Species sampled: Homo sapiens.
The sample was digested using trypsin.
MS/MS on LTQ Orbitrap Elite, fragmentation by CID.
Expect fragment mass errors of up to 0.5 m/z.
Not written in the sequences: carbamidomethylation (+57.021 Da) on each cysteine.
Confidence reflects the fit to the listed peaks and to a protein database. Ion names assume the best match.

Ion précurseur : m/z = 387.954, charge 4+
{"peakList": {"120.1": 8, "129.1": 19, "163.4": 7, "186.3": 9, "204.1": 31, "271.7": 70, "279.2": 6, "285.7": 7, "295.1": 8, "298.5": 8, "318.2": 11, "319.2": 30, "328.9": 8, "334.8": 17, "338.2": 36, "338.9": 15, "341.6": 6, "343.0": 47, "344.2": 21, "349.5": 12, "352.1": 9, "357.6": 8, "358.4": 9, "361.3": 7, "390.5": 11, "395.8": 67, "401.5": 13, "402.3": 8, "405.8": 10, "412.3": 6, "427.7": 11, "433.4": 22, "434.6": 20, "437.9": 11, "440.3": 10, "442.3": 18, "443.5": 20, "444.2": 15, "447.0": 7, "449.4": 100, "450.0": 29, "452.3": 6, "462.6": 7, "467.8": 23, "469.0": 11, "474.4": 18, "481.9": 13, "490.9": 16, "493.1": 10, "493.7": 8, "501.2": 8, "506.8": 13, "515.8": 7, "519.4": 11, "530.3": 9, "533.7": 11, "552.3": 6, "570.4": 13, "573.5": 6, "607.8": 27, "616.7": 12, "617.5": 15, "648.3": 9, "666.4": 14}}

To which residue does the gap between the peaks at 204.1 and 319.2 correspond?
The interval measures 115.1 and matches aspartate (D), residue mass 115.0.

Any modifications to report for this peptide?
No reportable modification.

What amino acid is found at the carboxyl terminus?
Lysine [K].

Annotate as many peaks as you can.
b(11)^3+ 449.4, b(5)^2+ 343.0, y(2) 204.1, y(3) 319.2, y(1)-H2O 129.1, b(7)^2+ 442.3, y(6) or b(5)-H2O 666.4, b(4) 570.4, y(5) 519.4, b(8)^2+ 515.8, b(4)^2+ 285.7, b(4)-H2O 552.3

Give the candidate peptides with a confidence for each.
FREHNAKFSLDGK
Est. probability: 0.99

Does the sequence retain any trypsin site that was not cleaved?
2 altogether: after R2 and K7.